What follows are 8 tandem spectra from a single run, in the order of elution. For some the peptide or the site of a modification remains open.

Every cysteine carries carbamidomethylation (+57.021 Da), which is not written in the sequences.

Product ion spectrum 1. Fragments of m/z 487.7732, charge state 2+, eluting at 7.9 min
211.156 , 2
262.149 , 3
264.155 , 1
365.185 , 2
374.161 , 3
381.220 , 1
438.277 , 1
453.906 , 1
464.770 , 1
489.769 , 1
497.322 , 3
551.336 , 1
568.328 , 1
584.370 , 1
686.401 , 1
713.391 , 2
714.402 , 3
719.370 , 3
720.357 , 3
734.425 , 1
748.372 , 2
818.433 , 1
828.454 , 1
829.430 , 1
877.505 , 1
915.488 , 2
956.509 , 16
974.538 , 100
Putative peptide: RVAAVSESR - high, 90%
Taxon: Brucella abortus
Measured neutral mass: 973.532 Da
Fragment annotation:
y2 262.149
y3-NH3 374.161
b4-NH3 381.220
b5 497.322
b7 713.391
y7 719.370
y8 818.433
precursor 974.538

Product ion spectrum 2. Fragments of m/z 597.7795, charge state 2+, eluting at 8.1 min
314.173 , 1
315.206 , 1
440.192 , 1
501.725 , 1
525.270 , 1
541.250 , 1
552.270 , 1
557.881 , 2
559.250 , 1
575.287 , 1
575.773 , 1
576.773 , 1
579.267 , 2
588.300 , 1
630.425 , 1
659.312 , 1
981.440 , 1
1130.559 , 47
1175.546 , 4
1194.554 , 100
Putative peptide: GRNETTM(ox)VDR - low, 60%
Measured neutral mass: 1193.544 Da
Fragment annotation:
b4-NH3 440.192
b9-H2O^2+ 501.725
b6 659.312
y8 981.440
precursor 1194.554

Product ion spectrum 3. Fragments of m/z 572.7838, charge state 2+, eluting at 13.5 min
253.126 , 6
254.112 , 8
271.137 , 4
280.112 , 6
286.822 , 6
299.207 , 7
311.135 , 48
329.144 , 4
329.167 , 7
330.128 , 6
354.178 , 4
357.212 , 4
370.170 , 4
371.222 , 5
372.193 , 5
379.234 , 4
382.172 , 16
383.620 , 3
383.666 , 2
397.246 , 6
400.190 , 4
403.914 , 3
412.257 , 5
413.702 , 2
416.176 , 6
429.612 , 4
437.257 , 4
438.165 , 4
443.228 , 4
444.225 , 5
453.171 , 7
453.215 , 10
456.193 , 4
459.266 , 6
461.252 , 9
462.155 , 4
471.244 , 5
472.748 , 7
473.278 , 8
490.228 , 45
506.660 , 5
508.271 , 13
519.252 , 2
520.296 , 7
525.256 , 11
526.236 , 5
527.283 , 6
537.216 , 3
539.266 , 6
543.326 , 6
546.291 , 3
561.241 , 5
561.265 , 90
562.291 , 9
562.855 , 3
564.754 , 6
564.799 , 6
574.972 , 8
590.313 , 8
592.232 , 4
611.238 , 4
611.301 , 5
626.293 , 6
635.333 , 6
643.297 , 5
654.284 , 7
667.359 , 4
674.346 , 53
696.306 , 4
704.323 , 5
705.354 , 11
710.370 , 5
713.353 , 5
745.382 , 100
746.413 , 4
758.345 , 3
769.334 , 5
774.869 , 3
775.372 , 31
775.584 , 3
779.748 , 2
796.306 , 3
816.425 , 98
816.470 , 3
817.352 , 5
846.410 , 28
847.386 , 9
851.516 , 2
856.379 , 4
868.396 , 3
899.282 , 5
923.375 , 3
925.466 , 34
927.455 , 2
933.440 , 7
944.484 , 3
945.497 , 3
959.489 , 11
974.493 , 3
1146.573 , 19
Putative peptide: EAQAALAEEGR - very high, 99%
Taxon: Brucella abortus
Measured neutral mass: 1143.553 Da
Fragment annotation:
b3-H2O 311.135
b3 329.144
y6-NH3^2+ 329.167
b4-H2O 382.172
b4 400.190
b5-H2O 453.215
y9^2+ 472.748
y4 490.228
y10^2+ 508.271
y5 561.265
y6 674.346
y7 745.382
y8 816.425
y9-NH3 927.455
y9 944.484

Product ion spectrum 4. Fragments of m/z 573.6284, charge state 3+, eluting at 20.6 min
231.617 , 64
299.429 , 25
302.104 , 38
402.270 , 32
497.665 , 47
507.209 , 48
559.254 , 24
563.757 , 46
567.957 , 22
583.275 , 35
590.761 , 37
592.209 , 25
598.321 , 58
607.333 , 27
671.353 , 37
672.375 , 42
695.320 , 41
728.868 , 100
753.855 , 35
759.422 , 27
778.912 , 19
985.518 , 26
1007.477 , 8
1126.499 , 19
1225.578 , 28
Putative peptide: YVDEKTHSLDEALAK - high, 90%
Taxon: Brucella abortus
Measured neutral mass: 1717.863 Da
Fragment annotation:
y4 402.270
b4 507.209
y11-NH3^2+ 598.321
y12^2+ 671.353
y13^2+ 728.868
y7 759.422

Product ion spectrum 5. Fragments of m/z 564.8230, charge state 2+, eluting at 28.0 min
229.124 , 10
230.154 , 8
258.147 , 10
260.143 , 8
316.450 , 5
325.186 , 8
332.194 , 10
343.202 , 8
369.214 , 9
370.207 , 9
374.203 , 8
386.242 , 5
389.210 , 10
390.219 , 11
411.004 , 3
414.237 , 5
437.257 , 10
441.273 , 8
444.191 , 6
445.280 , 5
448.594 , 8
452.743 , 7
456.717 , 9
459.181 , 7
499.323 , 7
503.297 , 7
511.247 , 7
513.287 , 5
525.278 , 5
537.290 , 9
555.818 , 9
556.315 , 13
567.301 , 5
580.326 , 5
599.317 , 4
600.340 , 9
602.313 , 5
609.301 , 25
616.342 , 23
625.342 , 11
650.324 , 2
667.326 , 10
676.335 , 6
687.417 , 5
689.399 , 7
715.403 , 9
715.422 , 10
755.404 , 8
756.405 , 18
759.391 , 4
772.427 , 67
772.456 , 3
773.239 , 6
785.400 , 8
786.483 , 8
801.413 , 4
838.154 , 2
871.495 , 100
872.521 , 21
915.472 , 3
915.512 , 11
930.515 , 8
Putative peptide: SGIVGVNIGANK - very high, 99%
Taxon: Brucella abortus
Measured neutral mass: 1127.631 Da
Fragment annotation:
a3 230.154
b3 258.147
y3 332.194
internal VGVN 370.207
a5 386.242
y4 389.210
b5 414.237
precursor-H2O^2+ 555.818
precursor-NH3^2+ 556.315
y6-NH3 599.317
y6 616.342
y7 715.403
y8-NH3 755.404
y8 772.427
y9 871.495

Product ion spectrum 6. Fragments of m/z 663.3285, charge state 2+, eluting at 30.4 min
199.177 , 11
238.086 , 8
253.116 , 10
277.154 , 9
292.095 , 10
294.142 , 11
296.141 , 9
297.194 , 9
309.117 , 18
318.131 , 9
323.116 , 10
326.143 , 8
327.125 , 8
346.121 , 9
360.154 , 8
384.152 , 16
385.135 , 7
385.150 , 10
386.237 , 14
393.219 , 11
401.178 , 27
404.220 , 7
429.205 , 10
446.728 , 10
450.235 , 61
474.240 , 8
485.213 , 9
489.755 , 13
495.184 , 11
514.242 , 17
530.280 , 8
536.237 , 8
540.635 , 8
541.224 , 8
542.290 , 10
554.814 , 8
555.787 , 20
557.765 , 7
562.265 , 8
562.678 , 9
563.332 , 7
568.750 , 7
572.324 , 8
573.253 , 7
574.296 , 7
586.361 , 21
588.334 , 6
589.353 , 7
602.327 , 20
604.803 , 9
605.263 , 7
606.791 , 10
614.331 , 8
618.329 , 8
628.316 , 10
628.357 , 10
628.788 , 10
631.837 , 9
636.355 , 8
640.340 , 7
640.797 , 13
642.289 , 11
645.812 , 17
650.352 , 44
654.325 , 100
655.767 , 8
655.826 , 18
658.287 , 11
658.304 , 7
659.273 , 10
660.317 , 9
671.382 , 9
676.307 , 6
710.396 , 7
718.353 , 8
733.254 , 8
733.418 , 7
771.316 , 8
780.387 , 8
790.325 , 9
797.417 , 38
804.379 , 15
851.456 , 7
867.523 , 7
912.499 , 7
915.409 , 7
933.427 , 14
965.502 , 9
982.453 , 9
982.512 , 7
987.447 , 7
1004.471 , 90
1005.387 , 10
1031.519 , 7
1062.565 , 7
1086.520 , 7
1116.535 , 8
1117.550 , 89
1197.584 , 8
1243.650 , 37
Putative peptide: QSQGQFSIGVM(ox)K - very high, 99%
Taxon: Brucella abortus
Measured neutral mass: 1324.642 Da
Fragment annotation:
b3-H2O 326.143
b3-NH3 327.125
b4-NH3 384.152
y4-CH4SO 386.237
y3 393.219
b4 401.178
y4 450.235
y10^2+ 555.787
y5 563.332
y6 650.352
precursor-H2O^2+ 654.325
b6-H2O 658.287
b6-NH3 659.273
b6 676.307
y7-NH3 780.387
y7 797.417
b9 933.427
y9 982.512
y11 1197.584

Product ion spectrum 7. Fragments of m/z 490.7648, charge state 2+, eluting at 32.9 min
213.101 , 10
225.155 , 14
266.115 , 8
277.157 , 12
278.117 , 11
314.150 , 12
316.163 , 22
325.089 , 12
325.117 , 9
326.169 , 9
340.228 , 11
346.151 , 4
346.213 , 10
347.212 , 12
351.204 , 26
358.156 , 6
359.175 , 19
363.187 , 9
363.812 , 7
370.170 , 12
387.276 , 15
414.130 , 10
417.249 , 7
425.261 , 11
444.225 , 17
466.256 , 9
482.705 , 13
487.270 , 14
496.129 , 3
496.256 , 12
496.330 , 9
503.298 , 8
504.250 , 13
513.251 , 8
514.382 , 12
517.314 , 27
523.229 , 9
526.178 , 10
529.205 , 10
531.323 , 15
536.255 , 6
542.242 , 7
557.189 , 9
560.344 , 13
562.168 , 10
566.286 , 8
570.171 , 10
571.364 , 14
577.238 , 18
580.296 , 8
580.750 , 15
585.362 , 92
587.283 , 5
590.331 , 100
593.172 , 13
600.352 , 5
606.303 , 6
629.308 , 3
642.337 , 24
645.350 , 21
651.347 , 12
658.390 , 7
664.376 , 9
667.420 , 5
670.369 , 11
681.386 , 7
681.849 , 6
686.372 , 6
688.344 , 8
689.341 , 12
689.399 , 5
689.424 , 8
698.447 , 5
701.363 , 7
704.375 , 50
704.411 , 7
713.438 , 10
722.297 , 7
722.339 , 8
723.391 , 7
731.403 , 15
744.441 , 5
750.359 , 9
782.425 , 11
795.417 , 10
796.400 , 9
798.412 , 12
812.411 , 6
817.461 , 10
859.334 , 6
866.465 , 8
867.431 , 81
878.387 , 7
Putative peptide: IYNPFAQK - high, 95%
Taxon: Brucella abortus
Measured neutral mass: 979.515 Da
Fragment annotation:
b2 277.157
y3 346.213
internal NPF 359.175
internal PFAQ 444.225
y5 590.331
b6-H2O 688.344
b6-NH3 689.341
y6 704.375
y7 867.431

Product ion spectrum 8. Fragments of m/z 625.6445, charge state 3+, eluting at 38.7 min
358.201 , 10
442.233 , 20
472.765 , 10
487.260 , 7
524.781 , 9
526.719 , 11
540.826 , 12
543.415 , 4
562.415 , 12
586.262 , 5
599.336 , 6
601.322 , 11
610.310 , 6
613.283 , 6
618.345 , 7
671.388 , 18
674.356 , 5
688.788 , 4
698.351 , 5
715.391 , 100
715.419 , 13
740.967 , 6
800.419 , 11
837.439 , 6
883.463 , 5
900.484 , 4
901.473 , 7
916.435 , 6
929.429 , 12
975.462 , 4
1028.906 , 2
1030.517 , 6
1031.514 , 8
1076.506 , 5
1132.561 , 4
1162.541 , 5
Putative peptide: KELDIAETEMPGLMAAR - high, 90%
Taxon: Brucella abortus
Measured neutral mass: 1873.912 Da
Fragment annotation:
y7^2+ 358.201
b8-NH3^2+ 442.233
b5 599.336
y6-NH3 601.322
y6 618.345
y7 715.391
b8 900.484
y9 975.462
y10 1076.506

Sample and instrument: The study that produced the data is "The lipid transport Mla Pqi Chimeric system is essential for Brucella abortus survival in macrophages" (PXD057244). Species of origin: Brucella abortus. Experimental condition: material: cell lysate; extract: Strep-tag affinity pull-down of MpcA (MagStrep XT beads). Protease: trypsin. Instrument of acquisition: timsTOF Pro.